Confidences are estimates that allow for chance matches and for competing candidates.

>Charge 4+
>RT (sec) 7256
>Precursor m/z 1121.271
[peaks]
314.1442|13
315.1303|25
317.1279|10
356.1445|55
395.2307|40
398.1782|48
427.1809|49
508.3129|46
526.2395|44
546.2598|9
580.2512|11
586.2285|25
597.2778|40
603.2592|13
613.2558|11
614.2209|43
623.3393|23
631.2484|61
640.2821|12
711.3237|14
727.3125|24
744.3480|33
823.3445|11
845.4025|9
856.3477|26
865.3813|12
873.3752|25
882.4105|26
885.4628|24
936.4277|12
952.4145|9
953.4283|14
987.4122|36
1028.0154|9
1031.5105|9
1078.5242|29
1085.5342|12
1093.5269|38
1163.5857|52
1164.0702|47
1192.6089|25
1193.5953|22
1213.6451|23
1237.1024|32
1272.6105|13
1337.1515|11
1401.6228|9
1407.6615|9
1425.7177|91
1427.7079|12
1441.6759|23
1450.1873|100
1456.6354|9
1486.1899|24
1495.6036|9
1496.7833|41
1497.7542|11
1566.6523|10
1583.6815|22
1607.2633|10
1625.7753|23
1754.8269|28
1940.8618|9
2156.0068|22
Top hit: ANEC[Carbamidomethyl]GVLENPWNQAPEEAFGITNSVEEAPDKAEYVDITFK
ID confidence: near certain
Mods: carbamidomethylation on C4
Formula: C197H293N49O69S
Monoisotopic mass: 4481.0645 Da
Bond coverage: 22 of 39
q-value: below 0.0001
Protein match: Argininosuccinate synthase (argG, Q8CWZ0)
Location: 182-221
Order not fixed by the main ion series: A1-E3, C4-V6, P10-A14, P15-E16, G20-I21, N23-V25, P29-D30, A32-E33, Y34-V35, T38-K40
Annotation:
- 1450.1873: y26²⁺
- 1425.7177: y12
- 631.2484: b6
- 356.1445: PEE internal
- 1163.5857: y21²⁺
- 427.1809: APEE internal
- 398.1782: NPW internal
- 508.3129: y4
- 526.2395: PWNQ internal
- 614.2209: b6-NH3
- 1496.7833: y13
- 597.2778: PWNQA internal
- 395.2307: y3
- 987.4122: b9
- 744.3480: b7
- 1237.1024: y22²⁺
- 1078.5242: y19²⁺
- 1754.8269: y15
- 856.3477: b8-NH3
- 873.3752: b8
- 315.1303: b3
- 885.4628: y7
- 727.3125: b7-NH3
- 1625.7753: y14
- 1213.6451: y10
- 623.3393: y5
- 1441.6759: y26-NH3²⁺
- 2156.0068: y19
- 1583.6815: b14
- 1272.6105: y23²⁺
- 314.1442: NQA internal
- 1085.5342: y9
- 1337.1515: y24²⁺
- 317.1279: C[Carbamidomethyl]GV internal
- 1566.6523: b14-NH3
- 1028.0154: y18²⁺
- 1495.6036: b13-NH3

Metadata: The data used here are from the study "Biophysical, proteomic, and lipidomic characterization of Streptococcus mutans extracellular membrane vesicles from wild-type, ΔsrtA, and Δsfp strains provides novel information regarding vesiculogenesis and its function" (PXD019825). Species of origin: Streptococcus mutans serotype C. Recorded for this sample: material: cytoplasmic membrane; medium: Terleckyj defined medium; genotype: wild type. Peptides were generated by digestion with trypsin. Instrument: Q Exactive HF.